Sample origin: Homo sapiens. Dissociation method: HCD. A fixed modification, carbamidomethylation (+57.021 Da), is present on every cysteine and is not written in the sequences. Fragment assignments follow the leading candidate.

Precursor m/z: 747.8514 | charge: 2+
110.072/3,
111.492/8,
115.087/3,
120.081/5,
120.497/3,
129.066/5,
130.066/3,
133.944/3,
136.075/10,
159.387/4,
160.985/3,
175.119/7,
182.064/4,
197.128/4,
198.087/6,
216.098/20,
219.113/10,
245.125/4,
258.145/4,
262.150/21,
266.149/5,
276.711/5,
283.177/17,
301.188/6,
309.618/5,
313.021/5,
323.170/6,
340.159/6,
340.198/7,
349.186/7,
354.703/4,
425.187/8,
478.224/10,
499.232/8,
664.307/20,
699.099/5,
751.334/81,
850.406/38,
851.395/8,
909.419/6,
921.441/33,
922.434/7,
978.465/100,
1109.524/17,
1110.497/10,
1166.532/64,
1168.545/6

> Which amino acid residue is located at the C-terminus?
R (arginine).

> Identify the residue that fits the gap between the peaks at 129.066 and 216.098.
They sit 87.032 apart, and that matches serine (S) (residue mass 87.032).

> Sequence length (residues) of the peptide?
The peptide has 15 residues.

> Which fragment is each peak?
175.119 y1
262.150 y2
478.224 y4
664.307 y5
751.334 y6
850.406 y7
921.441 y8
978.465 y9
1166.532 y11
129.066 b2
216.098 b3
245.125 y2-NH3
198.087 b3-H2O
499.232 b6-H2O
258.145 int GSL

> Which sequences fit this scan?
AGSLGMGAVSWSESR
Match probability: 99%
Other possibilities: none close